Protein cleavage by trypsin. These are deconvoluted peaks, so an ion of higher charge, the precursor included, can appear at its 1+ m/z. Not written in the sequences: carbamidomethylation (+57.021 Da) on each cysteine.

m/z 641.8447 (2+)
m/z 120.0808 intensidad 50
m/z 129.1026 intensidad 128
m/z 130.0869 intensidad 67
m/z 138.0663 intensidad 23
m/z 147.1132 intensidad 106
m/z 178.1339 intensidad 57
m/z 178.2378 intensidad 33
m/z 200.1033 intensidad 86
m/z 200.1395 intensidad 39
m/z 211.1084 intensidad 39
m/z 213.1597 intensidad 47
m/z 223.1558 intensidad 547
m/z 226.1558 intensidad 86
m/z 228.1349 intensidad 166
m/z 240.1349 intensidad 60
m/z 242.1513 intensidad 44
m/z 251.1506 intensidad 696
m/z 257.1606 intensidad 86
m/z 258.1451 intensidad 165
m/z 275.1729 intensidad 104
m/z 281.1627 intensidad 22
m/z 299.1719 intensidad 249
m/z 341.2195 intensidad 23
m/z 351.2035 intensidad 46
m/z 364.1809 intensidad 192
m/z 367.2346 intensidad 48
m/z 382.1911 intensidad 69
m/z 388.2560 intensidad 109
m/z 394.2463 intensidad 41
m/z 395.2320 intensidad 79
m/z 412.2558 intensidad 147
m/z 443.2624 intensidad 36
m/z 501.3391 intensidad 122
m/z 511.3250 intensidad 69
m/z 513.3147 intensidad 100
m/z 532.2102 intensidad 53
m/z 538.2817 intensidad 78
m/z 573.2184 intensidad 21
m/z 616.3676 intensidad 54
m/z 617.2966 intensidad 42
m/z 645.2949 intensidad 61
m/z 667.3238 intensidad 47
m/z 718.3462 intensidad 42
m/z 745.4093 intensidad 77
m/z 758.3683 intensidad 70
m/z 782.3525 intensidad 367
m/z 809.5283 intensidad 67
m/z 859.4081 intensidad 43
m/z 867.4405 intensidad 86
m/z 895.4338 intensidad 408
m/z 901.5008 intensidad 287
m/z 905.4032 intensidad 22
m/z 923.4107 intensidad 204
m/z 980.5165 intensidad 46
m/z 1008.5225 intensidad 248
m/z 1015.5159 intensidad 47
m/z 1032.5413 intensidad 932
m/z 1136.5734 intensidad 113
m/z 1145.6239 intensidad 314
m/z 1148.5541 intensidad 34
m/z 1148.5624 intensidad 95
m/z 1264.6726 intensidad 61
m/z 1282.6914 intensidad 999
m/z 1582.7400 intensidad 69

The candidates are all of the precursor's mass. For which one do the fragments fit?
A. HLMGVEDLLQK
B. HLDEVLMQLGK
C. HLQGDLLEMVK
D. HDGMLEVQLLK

The answer is A. Match counts for b and y ions: 17 for A, 5 for B, 5 for C and 5 for D.

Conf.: 99%
Fragment assignments: {"y1": 147.1132, "y2": 275.1729, "y3": 388.2560, "y4": 501.3391, "y5": 616.3676, "y6": 745.4093, "y8": 901.5008, "y9": 1032.5413, "y10": 1145.6239, "b2": 251.1506, "b3": 382.1911, "b5": 538.2817, "b6": 667.3238, "b7": 782.3525, "b8": 895.4338, "b9": 1008.5225, "b10": 1136.5734, "y1-H2O": 129.1026, "y1-NH3": 130.0869, "y2-H2O": 257.1606, "y2-NH3": 258.1451, "y9-NH3": 1015.5159, "b3-H2O": 364.1809, "a2": 223.1558, "a8": 867.4405, "prec": 1282.6914, "int LQ": 242.1513}